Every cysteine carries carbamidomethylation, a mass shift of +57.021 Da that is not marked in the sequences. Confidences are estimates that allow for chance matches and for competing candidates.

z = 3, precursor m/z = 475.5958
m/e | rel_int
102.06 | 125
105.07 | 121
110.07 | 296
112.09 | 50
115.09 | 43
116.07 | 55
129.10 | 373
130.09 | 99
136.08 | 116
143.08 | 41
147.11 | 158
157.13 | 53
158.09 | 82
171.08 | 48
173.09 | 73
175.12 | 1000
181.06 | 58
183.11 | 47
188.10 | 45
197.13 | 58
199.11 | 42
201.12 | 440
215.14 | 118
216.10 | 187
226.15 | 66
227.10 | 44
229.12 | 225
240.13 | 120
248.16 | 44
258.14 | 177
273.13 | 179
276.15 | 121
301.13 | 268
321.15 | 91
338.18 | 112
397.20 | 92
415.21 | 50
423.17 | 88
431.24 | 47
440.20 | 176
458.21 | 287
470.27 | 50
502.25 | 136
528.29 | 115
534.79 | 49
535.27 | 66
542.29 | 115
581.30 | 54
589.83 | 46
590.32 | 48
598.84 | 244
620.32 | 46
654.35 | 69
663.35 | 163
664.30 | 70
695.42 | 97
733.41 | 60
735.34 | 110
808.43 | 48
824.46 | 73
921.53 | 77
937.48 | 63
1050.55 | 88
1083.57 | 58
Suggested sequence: VEIAERPKPEEK, high, 99%
Monoisotopic mass: 1423.7671 Da | Precursor mass error: -1.1 ppm | Bond coverage: 6 of 11 | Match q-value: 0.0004 | Source protein: H/ACA ribonucleoprotein complex subunit CBF5 (NCU01290, Q1K6T3) | Species: Neurospora crassa | Observed mass: 1423.766 Da | Residues the ladder does not order: A4-K8, P9-E10
Peaks accounted for: 102.06 immonium E, 112.09 immonium R-NH3, 129.10 y1-H2O, 130.09 y1-NH3, 147.11 y1, 201.12 a2, 229.12 b2, 258.14 y2-H2O, 276.15 y2, 470.27 IAER internal, 502.25 y4, 542.29 y9 2+, 589.83 y10-H2O 2+, 590.32 y10-NH3 2+, 598.84 y10 2+, 654.35 y11-H2O 2+, 663.35 y11 2+, 1083.57 y9

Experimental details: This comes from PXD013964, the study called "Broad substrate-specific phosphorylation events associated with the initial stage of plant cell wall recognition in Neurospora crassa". The sample originates from Neurospora crassa. Recorded for this sample: strain: FGSC 2489; genotype: wild type; medium: Vogel's salts, pre-grown on 2% sucrose; treatment: glucomannodextrins; dose: 2 mM; time: 2 minute. The sample was digested using trypsin. Source instrument: Q Exactive.